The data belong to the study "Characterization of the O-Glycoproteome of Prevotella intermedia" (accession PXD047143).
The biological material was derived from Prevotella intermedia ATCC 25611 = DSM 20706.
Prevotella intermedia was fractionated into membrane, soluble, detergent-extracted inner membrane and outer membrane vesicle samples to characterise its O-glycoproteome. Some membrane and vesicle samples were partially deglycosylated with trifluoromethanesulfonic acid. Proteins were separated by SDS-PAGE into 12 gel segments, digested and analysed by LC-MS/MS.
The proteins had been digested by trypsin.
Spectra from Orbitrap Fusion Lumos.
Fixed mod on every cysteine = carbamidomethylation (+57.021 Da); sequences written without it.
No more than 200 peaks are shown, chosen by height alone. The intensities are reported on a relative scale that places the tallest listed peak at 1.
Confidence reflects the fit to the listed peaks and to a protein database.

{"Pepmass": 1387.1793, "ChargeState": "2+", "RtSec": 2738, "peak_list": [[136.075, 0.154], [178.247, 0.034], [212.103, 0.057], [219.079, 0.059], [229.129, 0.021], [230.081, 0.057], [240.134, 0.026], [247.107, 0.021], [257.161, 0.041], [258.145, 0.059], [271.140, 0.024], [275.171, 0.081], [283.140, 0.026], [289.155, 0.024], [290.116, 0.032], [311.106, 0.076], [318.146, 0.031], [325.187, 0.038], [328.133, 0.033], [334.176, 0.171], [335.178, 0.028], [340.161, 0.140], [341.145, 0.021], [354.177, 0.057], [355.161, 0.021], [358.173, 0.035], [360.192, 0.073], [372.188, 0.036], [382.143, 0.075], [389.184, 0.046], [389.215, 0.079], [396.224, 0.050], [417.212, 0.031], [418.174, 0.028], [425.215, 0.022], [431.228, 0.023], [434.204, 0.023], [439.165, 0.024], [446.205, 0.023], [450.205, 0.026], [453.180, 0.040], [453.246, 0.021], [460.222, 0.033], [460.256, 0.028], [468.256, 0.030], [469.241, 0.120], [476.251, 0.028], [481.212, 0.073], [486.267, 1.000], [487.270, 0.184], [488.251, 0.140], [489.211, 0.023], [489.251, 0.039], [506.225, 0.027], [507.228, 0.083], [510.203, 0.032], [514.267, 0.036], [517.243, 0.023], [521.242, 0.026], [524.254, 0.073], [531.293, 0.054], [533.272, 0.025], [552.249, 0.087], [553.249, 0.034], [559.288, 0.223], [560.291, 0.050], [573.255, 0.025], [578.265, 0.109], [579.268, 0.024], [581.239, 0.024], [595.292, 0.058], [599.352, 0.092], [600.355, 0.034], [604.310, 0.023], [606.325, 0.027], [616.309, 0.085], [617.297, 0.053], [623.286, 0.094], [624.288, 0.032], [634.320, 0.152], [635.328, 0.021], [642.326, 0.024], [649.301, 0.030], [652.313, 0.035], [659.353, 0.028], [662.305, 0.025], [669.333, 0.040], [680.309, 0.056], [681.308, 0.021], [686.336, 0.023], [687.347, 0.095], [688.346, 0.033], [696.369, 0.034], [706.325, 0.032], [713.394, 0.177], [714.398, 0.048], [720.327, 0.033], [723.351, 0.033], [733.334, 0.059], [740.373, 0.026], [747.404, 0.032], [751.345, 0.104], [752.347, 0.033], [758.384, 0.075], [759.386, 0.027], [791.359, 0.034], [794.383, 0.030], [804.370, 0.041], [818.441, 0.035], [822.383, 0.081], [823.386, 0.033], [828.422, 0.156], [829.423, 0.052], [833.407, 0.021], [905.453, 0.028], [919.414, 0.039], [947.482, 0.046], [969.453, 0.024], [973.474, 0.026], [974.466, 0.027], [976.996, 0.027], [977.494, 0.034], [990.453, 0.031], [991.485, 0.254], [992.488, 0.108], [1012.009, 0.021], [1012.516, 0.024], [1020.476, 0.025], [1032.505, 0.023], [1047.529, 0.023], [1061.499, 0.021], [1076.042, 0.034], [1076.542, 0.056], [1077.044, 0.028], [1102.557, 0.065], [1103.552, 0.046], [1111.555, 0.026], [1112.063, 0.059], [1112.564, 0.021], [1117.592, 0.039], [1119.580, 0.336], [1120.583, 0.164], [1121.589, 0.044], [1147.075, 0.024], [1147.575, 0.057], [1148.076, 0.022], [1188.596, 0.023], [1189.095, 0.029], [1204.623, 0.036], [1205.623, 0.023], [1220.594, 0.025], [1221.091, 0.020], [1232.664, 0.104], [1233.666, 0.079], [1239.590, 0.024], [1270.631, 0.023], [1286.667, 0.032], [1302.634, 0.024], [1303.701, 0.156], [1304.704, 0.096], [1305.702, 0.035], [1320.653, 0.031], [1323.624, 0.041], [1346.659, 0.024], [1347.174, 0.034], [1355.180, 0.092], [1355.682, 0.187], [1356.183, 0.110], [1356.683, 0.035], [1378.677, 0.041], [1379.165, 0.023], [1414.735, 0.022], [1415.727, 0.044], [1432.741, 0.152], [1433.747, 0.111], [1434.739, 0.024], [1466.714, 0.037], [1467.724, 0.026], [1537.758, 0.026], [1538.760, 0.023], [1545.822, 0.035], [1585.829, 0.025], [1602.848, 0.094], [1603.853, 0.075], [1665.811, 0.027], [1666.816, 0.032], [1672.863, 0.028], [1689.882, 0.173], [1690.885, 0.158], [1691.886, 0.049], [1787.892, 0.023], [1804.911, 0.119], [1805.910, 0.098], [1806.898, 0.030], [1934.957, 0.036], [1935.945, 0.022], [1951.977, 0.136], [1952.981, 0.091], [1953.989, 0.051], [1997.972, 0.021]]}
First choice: GLYM[Oxidation]AAGAAFDSGIEAIKYDNLPNQK (0.99)
PTMs: oxidation on M4
Theoretical neutral mass: 2772.3429 Da
Mass error: +0.4 ppm
Explained intensity: 77%
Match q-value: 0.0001
Ion assignments:
136.075: immonium Y
212.103: PN internal
219.079: M[Oxidation]A internal
257.161: y2-H2O
258.145: y2-NH3
271.140: AAGA internal
275.171: y2
290.116: M[Oxidation]AA internal
311.106: YM[Oxidation] internal
325.187: NLP internal
334.176: b3
335.178: b3 iso1
340.161: PNQ internal
372.188: y3-NH3
382.143: YM[Oxidation]A internal
389.215: y3
417.212: b4-CH4SO
453.180: YM[Oxidation]AA internal
453.246: LPNQ internal
468.256: y4-H2O
469.241: y4-NH3
481.212: b4
486.267: y4
487.270: y4 iso1
488.251: b5-CH4SO
489.251: b5-CH4SO iso1
506.225: YDNL internal
524.254: a5
552.249: b5
553.249: b5 iso1
559.288: b6-CH4SO
560.291: b6-CH4SO iso1
595.292: a6
599.352: y5
600.355: y5 iso1
616.309: b7-CH4SO
623.286: b6
624.288: b6 iso1
652.313: a7
680.309: b7
681.308: b7 iso1
687.347: b8-CH4SO
688.346: b8-CH4SO iso1
696.369: y6-NH3
713.394: y6
714.398: y6 iso1
723.351: a8
733.334: b8-H2O
751.345: b8
752.347: b8 iso1
758.384: b9-CH4SO
759.386: b9-CH4SO iso1
794.383: a9
804.370: b9-H2O
822.383: b9
823.386: b9 iso1
828.422: y7
829.423: y7 iso1
905.453: b10-CH4SO
969.453: b10
973.474: b19(2+)
974.466: y8-NH3
991.485: y8
992.488: y8 iso1
1012.009: y18(2+)
1012.516: y18(2+) iso1
1020.476: b11-CH4SO
1047.529: y19(2+)
1076.042: y20(2+)
1076.542: y20(2+) iso1
1077.044: y20(2+) iso2
1102.557: y9-NH3
1103.552: y9-NH3 iso1
1111.555: y21(2+)
1112.063: y21(2+) iso1
1112.564: y21(2+) iso2
1119.580: y9
1120.583: y9 iso1
1121.589: y9 iso2
1147.075: y22(2+)
1147.575: y22(2+) iso1
1148.076: y22(2+) iso2
1188.596: y23-CH4SO(2+)
1189.095: y23-CH4SO(2+) iso1
1220.594: y23(2+)
1221.091: y23(2+) iso1
1232.664: y10
1233.666: y10 iso1
1286.667: y11-NH3
1303.701: y11
1304.704: y11 iso1
1305.702: y11 iso2
1355.180: prec-CH4SO(2+)
1355.682: prec-CH4SO(2+) iso1
1356.183: prec-CH4SO(2+) iso2
1356.683: prec-CH4SO(2+) iso3
1378.677: prec-NH3(2+)
1414.735: y12-H2O
1415.727: y12-NH3
1432.741: y12
1433.747: y12 iso1
1434.739: y12 iso2
1545.822: y13
1585.829: y14-NH3
1602.848: y14
1603.853: y14 iso1
1672.863: y15-NH3
1689.882: y15
1690.885: y15 iso1
1691.886: y15 iso2
1787.892: y16-NH3
1804.911: y16
1805.910: y16 iso1
1806.898: y16 iso2
1934.957: y17-NH3
1935.945: y17-NH3 iso1
1951.977: y17
1952.981: y17 iso1
1953.989: y17 iso2